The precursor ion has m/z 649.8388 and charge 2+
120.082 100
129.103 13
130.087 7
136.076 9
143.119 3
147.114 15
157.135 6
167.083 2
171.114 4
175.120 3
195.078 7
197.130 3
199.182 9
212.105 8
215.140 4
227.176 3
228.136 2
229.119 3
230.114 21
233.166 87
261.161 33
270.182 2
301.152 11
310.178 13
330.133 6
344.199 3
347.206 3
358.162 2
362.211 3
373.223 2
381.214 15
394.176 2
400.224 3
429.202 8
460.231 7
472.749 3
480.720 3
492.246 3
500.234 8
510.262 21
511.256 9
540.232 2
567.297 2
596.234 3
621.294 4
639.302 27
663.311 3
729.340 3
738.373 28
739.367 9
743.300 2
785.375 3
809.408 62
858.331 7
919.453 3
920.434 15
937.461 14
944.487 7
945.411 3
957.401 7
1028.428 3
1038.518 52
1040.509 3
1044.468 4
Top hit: FLTQAVEEAYK
Conf.: 99%
Theoretical neutral mass: 1297.6554 Da | Mass error: +5.9 ppm | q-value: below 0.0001 | Protein match: Guanosine deaminase (GSDA, Q94BU8) | Species: Arabidopsis thaliana | Measured neutral mass: 1297.663 Da | Order not shown by the fragments: F1-L2
Identified fragments: imm(F) (120.08) | y1-H2O+ (129.10) | y1-NH3+ (130.09) | imm(Y) (136.08) | AV-CO internal (143.12) | y1+ (147.11) | AV internal (171.11) | LT-H2O internal (197.13) | TQ-H2O internal (212.11) | LT internal (215.14) | VE internal (229.12) | TQ internal (230.11) | a2+ (233.17) | b2+ (261.16) | TQA internal (301.15) | y2+ (310.18) | EEA internal (330.13) | b3-H2O+ (344.20) | VEE internal (358.16) | b3+ (362.21) | y3+ (381.21) | TQAV internal (400.22) | AVEE internal (429.20) | y8-H2O++ (460.23) | y4-H2O+ (492.25) | y4+ (510.26) | y9-NH3++ (511.26) | y10-H2O++ (567.30) | y5-H2O+ (621.29) | y5+ (639.30) | y6+ (738.37) | y7+ (809.41) | y8-H2O+ (919.45) | y8-NH3+ (920.43) | y8+ (937.46) | y9+ (1038.52)

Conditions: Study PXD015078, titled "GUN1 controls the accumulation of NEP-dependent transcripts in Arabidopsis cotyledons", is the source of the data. The sample under study is from Arabidopsis thaliana. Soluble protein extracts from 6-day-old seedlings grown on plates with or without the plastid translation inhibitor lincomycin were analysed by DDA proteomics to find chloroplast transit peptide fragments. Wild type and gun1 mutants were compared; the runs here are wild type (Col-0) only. Sample details: strain: Col-0; genotype: wild type; material: seedlings (cotyledons); treatment: lincomycin; time: 6 days after sowing; extract: soluble protein fraction. The protease here was trypsin. Data were collected on Q Exactive.